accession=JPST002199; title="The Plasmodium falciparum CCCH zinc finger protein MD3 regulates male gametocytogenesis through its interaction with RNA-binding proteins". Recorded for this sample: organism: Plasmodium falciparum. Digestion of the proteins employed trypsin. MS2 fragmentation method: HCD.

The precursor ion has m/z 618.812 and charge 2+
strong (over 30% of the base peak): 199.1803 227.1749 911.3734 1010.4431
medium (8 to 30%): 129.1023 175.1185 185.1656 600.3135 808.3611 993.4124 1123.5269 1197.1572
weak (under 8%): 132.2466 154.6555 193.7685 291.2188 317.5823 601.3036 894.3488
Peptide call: IIVCNNNFSGR, probability 0.99
PTMs: none
Formula: C52H85N17O16S
Theoretical neutral mass: 1235.6081 Da
Intensity explained: 80%
Backbone bonds with an ion: 5 of 10
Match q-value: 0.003
Peak assignments: 175.12 y1, 808.36 y7, 911.37 y8, 1010.44 y9, 1123.53 y10, 227.17 b2, 894.35 y8-NH3, 993.41 y9-NH3, 199.18 a2